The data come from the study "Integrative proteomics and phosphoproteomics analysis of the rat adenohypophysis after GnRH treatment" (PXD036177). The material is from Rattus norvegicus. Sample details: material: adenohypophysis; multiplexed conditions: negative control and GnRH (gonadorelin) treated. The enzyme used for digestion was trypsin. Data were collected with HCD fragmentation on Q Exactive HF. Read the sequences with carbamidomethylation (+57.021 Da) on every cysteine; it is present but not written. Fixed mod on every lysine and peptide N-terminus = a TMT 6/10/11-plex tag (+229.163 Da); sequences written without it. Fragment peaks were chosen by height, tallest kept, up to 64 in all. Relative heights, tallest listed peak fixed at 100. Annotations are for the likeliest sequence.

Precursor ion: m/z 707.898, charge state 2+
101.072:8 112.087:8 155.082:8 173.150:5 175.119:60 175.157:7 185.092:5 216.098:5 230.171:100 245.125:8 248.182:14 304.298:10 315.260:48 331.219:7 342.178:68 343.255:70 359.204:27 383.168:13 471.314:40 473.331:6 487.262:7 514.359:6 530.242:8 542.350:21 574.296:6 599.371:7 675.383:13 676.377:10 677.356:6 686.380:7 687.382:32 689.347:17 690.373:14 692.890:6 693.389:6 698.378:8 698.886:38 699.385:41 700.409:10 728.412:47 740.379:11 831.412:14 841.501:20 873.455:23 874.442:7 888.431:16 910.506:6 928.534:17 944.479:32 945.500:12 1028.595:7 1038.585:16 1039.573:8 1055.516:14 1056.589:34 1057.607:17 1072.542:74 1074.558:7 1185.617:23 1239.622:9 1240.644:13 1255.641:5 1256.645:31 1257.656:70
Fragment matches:
230.171: cleaved tag
1072.542: y10
343.255: b1
342.178: y3-NH3
175.119: y1
315.260: a1
728.412: b5
699.385: precursor-NH3++
471.314: b2
698.886: precursor-H2O++
1056.589: b8
944.479: y9
687.382: y6
359.204: y3
873.455: y8
542.350: b3
841.501: b6
928.534: b7
1038.585: b8-H2O
1055.516: y10-NH3
101.072: imm(Q)
1039.573: b8-NH3
112.087: imm(R-NH3)
245.125: y2-NH3
1028.595: a8
487.262: y4
599.371: b4
574.296: y5
514.359: a3
216.098: int. SQ
185.092: int. PS
Proposed sequence: IQAGEISQPSR, probability 99%
PTMs: only the fixed ones | Chemical formula: C57[13C]4H104N17[15N]O20 | Intensity explained: 68% | Cleavages seen: 9 of 10 | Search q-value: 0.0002 | From protein: PYM homolog 1, exon junction complex associated factor (Pym1, A0ABK0LHF8) | Position in protein: 250-260 | Protein's organism: Rattus norvegicus | Observed mass: 1413.781 Da | Order not fixed by the main ion series: P9-S10